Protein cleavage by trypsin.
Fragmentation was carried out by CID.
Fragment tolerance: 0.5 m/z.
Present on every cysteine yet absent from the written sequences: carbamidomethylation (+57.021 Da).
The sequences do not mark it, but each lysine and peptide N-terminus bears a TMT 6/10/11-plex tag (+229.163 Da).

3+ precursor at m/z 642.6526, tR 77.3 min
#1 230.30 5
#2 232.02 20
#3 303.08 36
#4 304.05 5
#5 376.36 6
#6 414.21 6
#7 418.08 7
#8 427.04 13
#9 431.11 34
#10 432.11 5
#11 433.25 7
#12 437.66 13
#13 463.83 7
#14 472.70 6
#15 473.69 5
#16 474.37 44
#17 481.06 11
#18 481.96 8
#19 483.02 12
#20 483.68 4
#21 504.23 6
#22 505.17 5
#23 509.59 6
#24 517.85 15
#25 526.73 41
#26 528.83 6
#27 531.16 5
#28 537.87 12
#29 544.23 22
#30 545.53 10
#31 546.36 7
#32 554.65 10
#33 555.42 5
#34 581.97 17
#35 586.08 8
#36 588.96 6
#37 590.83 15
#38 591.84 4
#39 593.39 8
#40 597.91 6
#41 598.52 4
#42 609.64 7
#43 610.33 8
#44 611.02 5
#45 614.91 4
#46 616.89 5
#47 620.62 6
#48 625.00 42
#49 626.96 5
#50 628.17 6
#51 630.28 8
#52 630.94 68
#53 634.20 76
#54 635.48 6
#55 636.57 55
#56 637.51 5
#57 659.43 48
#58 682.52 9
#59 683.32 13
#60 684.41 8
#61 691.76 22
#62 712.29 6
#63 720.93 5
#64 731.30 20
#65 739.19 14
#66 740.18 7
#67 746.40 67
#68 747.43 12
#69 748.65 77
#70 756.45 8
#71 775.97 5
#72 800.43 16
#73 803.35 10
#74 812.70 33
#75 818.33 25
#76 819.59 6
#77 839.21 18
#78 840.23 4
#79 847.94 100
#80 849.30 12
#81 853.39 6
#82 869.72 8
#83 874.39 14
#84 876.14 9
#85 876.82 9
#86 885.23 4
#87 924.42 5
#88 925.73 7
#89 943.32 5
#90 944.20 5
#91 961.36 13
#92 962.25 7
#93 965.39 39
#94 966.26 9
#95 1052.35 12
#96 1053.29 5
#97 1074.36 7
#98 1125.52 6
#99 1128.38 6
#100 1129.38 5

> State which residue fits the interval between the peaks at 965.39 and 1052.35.
The residue mass of serine (S) is 87.03, which matches the gap of 86.96.

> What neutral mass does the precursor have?
1924.936 Da. Working: subtract the proton mass 1.00728 from the m/z, then multiply by 3.

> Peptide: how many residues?
16 residues in total.

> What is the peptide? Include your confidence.
LSDGESFSQSDLQAGR
Conf.: 0.99
Lower-ranked matches: none

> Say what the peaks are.
y2 (232.02) | y3 (303.08) | y4 (431.11) | y5 (544.23) | y6 (659.43) | y7 (746.40) | y8 (874.39) | y8^2+ (437.66) | y9 (961.36) | y9^2+ (481.06) | y10^2+ (554.65) | b5 (731.30) | b6 (818.33) | b7 (965.39) | b8 (1052.35) | b8^2+ (526.73) | b9^2+ (590.83) | b10^2+ (634.20) | b13^2+ (812.70) | b14^2+ (847.94) | b15^2+ (876.82) | b8-H2O^2+ (517.85) | b13-H2O^2+ (803.35) | b11^2+ or y13^2+ (691.76) | y14^2+ or b12^2+ (748.65) | precursor-H2O^3+ (636.57) | y4 iso1 (432.11) | y7 iso1 (747.43) | y9 iso1 (962.25) | b7 iso1 (966.26) | b8 iso1 (1053.29)

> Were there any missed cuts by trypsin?
Missed sites: 0.